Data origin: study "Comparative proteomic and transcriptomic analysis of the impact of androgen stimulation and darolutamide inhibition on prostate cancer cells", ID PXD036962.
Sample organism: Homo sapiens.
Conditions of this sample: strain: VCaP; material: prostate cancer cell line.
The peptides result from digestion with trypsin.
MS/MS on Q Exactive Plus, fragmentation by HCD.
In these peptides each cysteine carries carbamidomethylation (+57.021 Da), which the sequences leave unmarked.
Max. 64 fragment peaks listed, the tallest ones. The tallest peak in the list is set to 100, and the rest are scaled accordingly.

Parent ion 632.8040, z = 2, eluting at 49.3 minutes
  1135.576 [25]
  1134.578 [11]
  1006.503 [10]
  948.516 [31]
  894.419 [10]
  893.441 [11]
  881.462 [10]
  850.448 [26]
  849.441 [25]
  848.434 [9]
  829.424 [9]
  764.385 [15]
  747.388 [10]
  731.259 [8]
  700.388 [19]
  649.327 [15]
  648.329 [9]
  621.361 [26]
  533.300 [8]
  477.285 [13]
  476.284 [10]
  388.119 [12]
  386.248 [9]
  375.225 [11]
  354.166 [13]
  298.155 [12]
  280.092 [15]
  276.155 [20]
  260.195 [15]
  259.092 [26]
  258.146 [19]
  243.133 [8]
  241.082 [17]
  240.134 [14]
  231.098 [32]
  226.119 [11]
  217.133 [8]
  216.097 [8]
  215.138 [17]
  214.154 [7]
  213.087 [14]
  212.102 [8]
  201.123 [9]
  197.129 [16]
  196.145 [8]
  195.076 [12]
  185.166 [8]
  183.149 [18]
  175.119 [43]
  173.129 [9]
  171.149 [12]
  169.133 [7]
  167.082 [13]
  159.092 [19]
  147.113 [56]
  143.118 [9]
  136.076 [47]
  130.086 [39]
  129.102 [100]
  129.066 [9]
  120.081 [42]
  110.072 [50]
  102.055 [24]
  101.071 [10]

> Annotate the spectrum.
147.11 [y1], 276.16 [y2], 375.23 [y3], 764.39 [y6], 893.44 [y7], 1006.50 [y8], 1135.58 [y9], 259.09 [b2], 129.10 [y1-H2O], 130.09 [y1-NH3], 258.15 [y2-H2O], 700.39 [y6-CH4SO], 241.08 [b2-H2O], 354.17 [b3-H2O], 102.06 [a1], 231.10 [a2]

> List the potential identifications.
EELEEM[+15.9949]LVEK
Posterior probability: 99%

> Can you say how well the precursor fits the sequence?
Compared with the calculated m/z (632.8025), the error amounts to +2.4 ppm.

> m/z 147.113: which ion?
m/z 147.113 represents y1, namely the last residue (K), charge 1+.

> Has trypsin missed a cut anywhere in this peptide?
No site was missed.

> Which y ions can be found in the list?
y1, y2, y3, y6, y7, y8 and y9.